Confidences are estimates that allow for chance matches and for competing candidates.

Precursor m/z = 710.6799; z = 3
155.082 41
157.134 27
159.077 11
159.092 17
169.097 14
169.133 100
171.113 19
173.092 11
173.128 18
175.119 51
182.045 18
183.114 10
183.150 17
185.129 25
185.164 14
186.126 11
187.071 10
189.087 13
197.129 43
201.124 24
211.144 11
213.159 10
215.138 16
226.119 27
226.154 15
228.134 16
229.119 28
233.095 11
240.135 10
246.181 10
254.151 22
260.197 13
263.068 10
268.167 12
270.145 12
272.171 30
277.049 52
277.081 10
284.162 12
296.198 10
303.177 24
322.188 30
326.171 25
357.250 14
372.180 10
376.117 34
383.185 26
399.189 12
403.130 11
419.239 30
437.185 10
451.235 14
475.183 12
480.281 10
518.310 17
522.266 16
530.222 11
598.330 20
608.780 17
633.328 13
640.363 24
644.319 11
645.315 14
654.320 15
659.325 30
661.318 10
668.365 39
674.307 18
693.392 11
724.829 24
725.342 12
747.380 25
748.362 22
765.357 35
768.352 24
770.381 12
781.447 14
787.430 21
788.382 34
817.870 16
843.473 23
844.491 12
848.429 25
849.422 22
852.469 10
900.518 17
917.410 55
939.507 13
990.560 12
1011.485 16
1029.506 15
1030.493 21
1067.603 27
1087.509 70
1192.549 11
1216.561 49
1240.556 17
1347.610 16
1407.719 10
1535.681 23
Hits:
* LGPVEVSTMEGIEEHAEFR, 99%
Modified residues: none
Elemental formula: C92H144N24O32S
Intensity explained: 30%
Cleavages seen: 16 of 18
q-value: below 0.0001
Protein match: 4-hydroxy-3-methylbut-2-enyl diphosphate reductase (ispH, Q1LFP0)
Residues: 282-300
Organism: Cupriavidus metallidurans
Observed mass: 2129.018 Da
What each peak is:
- 171.113: b2+
- 175.119: y1+
- 226.119: y3++
- 254.151: GPV internal
- 268.167: b3+
- 322.188: y2+
- 326.171: PVE internal
- 451.235: y3+
- 522.266: y4+
- 608.780: y10++
- 659.325: y5+
- 674.307: y11++
- 724.829: y12++
- 768.352: y13++
- 788.382: y6+
- 817.870: y14++
- 917.410: y7+
- 1030.493: y8+
- 1087.509: y9+
- 1216.561: y10+
- 1347.610: y11+
- 1535.681: y13+

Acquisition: Organism: Cupriavidus metallidurans CH34. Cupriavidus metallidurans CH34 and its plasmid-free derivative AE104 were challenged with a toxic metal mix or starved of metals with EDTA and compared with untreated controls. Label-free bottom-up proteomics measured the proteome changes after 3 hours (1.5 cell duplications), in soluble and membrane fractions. Recorded for this sample: medium: Tris-buffered mineral salt medium with sodium gluconate. Proteolysis was carried out with trypsin. For these measurements the instrument was Orbitrap Exploris 480 and fragmentation was done by HCD.